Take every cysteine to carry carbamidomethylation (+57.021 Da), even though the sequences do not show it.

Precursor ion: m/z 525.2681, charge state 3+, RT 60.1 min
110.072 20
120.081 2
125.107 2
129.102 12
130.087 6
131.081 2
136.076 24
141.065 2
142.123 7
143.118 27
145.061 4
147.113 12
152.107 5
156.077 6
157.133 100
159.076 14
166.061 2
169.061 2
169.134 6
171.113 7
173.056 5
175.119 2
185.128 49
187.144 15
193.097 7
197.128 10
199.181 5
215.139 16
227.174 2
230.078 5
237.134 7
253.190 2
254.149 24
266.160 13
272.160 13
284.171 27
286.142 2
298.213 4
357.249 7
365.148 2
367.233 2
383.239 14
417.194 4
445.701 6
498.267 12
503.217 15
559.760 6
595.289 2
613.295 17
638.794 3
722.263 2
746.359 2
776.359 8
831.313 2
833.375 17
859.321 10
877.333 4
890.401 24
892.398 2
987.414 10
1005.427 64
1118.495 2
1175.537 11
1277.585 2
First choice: ALLTGLN(+0.98)GGYDDVHK (prob. 99%)
Modifications: deamidation on N7
Chemical formula: C69H108N18O24
Theoretical neutral mass: 1572.7784 Da
Explained intensity: 89%
Cleavages seen: 13 of 14
Taxon: Streptococcus mutans
Order taken from the database: A1-L2
Peak annotations:
- imm H, 110.072
- y1-18, 129.102
- y1-17, 130.087
- internal TG-28, 131.081
- imm Y, 136.076
- internal TG-18, 141.065
- internal GL-28, 143.118
- internal N(+0.98)G-28, 145.061
- y1, 147.113
- a2, 157.133
- internal TG, 159.076
- internal GL, 171.113
- internal N(+0.98)G, 173.056
- b2, 185.128
- internal LT-28, 187.144
- internal LT-18, 197.128
- internal LL-28, 199.181
- internal LT, 215.139
- internal LL, 227.174
- internal N(+0.98)GG, 230.078
- internal VH, 237.134
- internal LTG-18, 254.149
- y2-18, 266.160
- internal LTG, 272.160
- y2, 284.171
- internal GLN(+0.98), 286.142
- b3, 298.213
- y3, 383.239
- y7^2, 417.194
- y8^2, 445.701
- y4, 498.267
- y9^2, 503.217
- y10^2, 559.760
- y5-18, 595.289
- y5, 613.295
- y12^2, 638.794
- y6, 776.359
- y7, 833.375
- y8, 890.401
- y9-18, 987.414
- y9, 1005.427
- y11, 1175.537

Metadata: Material from Streptococcus mutans serotype C was analysed. enzyme=trypsin. Instrument | Q Exactive HF.